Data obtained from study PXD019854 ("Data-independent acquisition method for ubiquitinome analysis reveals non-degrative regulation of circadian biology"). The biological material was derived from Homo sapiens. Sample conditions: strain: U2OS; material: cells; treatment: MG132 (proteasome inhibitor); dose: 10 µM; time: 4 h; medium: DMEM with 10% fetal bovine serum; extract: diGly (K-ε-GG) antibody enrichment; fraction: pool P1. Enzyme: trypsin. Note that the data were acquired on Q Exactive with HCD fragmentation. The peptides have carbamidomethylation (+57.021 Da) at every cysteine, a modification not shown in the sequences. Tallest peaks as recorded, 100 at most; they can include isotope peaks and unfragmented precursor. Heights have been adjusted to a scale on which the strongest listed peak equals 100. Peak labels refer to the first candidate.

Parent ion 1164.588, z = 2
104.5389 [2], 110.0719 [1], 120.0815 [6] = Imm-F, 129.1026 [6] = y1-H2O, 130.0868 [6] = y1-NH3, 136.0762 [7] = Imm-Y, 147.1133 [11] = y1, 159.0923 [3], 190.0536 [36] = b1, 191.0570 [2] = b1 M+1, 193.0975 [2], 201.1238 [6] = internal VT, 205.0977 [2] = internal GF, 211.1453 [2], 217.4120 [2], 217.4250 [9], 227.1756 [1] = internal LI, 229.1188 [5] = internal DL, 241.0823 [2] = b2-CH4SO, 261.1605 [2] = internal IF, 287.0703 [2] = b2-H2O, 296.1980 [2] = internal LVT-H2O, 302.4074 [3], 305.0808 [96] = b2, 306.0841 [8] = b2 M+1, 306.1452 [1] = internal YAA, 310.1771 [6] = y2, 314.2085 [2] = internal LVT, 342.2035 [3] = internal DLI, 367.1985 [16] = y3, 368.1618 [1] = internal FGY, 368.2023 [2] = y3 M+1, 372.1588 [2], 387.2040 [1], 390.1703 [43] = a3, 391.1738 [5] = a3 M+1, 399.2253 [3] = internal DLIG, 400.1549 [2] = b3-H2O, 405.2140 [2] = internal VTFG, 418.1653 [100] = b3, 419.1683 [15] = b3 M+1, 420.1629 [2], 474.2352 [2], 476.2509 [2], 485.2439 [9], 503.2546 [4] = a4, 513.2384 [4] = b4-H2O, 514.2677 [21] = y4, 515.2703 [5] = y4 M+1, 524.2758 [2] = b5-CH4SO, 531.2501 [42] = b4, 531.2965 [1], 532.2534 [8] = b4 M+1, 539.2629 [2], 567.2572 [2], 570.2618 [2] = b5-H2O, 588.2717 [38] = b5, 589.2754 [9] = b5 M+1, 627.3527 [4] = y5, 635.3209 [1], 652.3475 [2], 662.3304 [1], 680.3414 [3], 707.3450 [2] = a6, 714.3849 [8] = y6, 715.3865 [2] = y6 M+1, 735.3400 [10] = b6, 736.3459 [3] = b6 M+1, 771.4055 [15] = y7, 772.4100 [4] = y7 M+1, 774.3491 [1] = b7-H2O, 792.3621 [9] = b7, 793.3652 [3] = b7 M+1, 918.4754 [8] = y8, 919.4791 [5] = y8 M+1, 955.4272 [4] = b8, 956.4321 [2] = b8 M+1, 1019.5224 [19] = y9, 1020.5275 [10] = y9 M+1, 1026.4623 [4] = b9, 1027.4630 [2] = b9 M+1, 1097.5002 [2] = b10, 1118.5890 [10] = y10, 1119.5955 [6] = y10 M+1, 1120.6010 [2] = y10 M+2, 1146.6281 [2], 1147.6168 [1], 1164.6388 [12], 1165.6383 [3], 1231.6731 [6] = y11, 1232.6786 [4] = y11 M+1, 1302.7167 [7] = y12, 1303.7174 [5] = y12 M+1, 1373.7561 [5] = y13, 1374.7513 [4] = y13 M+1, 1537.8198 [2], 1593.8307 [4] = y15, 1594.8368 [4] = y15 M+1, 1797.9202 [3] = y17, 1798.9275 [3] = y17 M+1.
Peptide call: [+42.0106]-M[+15.9949]DLIGFGYAALVTFGSIFGYK [99%]
Explained intensity: 91%; Bonds covered: 20 of 20; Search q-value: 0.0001; Residues whose order the peaks leave open: none